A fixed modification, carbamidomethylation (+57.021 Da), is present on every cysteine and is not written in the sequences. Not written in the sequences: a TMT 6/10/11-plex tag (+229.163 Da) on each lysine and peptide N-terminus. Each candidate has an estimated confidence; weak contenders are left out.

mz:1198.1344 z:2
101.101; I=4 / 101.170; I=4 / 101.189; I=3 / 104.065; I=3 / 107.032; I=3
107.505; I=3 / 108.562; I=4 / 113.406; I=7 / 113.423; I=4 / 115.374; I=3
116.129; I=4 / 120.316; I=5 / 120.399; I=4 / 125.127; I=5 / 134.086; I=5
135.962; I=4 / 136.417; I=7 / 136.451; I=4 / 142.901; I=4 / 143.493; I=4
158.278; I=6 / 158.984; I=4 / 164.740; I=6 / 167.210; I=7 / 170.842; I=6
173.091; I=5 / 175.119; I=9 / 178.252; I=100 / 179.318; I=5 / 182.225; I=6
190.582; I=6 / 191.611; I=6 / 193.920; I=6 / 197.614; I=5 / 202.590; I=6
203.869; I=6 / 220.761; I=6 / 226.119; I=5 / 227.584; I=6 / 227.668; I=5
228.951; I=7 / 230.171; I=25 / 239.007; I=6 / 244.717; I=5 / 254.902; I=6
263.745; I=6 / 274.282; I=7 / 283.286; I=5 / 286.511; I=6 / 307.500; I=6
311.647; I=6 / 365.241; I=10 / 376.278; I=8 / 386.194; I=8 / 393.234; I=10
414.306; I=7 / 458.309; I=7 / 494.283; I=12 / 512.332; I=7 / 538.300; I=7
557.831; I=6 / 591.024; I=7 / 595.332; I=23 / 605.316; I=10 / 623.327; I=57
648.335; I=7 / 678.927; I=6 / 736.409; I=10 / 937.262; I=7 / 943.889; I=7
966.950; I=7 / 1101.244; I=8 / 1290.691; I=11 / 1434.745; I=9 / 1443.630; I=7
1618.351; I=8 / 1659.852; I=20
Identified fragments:
175.12  y1
230.17  whole tag
365.24  a1
393.23  b1
458.31  y4
494.28  b2
595.33  a3
605.32  b3-H2O
623.33  b3
736.41  b4
1290.69  y11
1434.75  y13
1659.85  y15
Proposed peptide: YTEIPQGSPVVTFCELGIR
Confidence: 90%
Also possible: nothing close
Mods: only the fixed ones; Monoisotopic mass: 2394.2456 Da; Cleavages seen: 8 of 18; Species: Desulfitobacterium hafniense; Order taken from the database: P5-Q6, G7-S8, P9-E15, L16-I18

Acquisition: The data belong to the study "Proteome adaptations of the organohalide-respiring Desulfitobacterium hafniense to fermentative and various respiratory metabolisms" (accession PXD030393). Organism(s): Desulfitobacterium hafniense DCB-2. Proteolytic enzyme: trypsin. Instrument: Orbitrap Fusion Lumos (fragmentation by HCD).